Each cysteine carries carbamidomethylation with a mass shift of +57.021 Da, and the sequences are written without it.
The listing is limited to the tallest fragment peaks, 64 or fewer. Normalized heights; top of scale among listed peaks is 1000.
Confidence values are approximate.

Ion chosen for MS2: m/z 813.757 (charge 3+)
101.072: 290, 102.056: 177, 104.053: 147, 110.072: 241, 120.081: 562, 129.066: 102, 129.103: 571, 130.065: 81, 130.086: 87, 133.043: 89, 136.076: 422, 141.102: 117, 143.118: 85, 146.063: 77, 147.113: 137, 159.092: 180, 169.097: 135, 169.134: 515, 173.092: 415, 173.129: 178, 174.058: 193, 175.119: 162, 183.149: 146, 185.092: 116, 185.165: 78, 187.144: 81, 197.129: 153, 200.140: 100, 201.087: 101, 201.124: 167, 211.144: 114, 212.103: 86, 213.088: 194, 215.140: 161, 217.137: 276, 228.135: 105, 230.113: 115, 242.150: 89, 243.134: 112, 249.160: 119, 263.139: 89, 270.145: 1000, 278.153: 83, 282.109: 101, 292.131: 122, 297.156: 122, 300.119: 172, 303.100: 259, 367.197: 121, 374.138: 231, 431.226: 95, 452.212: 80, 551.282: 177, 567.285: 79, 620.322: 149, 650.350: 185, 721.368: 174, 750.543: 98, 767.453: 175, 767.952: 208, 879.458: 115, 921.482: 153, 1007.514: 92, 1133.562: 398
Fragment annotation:
101.072	Q immonium
102.056	E immonium
104.053	M immonium
169.134	a2
175.119	y1
197.129	b2
282.109	int. PDS-18
300.119	int. PDS
452.212	int. PAGPE
551.282	b6
567.285	y11^2
620.322	y6
650.350	b7
721.368	y7
879.458	b9
921.482	y9
1007.514	b10
1133.562	y11
What it could be:
  VPAGPEVTQQVSIPDSLTGSIMGR, very likely
Molecular formula: C104H175N29O36S
Calculated monoisotopic mass: 2438.2475 Da
Bonds covered: 10 of 23
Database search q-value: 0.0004

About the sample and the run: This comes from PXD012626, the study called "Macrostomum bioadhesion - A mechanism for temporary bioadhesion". The biological material was derived from Macrostomum lignano. Sample details: strain: DV1. Digestion was done with trypsin. The mass spectrometer used was Q Exactive, with HCD as the fragmentation method.